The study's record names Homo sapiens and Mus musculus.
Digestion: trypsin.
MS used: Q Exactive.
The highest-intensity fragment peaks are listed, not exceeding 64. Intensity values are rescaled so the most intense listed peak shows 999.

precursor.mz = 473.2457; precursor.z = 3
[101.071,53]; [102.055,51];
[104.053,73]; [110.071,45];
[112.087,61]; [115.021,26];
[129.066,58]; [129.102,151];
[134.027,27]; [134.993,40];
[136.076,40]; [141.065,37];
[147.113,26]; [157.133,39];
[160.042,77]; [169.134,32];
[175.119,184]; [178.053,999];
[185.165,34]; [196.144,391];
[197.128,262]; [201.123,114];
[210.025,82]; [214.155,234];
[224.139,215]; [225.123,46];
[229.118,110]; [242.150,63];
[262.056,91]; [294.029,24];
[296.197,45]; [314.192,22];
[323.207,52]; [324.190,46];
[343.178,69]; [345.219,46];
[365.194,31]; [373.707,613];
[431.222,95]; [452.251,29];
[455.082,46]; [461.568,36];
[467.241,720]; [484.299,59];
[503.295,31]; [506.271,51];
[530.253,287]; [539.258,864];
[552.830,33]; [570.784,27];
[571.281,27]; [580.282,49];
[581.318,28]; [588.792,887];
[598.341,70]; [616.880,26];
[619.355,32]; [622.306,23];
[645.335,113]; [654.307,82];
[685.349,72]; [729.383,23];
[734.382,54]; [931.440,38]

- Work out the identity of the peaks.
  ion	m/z
y1+	175.119
y6++	373.707
y7++	431.222
y9++	539.258
y10++	588.792
y11++	645.335
b2+	242.150
b11++	622.306
y2-NH3+	314.192
y4-NH3+	484.299
y5-NH3+	598.341
y6-NH3+	729.383
y6-NH3++	365.194
y8-NH3+	931.440
y9-H2O++	530.253
y10-NH3++	580.282
b2-H2O+	224.139
b2-NH3+	225.123
b3-H2O+	323.207
b3-NH3+	324.190
b4-H2O+	452.251
b6-H2O+	654.307
a1+	101.071
a2+	214.155
precursor-H2O+++	467.241
internal-VE-CO	201.123
internal-VE	229.118
immonium E	102.055
immonium M	104.053
immonium R-NH3	112.087

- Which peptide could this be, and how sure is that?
  * QLVESDMNGLRR: 0.99

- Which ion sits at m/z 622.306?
  m/z 622.306: b11++, the first 11 residues (QLVESDMNGLR), charge 2+.

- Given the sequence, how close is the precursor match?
  Error in ppm: +0.7 (calculated m/z 473.2454).

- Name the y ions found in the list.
  y1, y6, y7, y9, y10 and y11.

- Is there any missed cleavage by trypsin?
  Uncut after R11; total 1.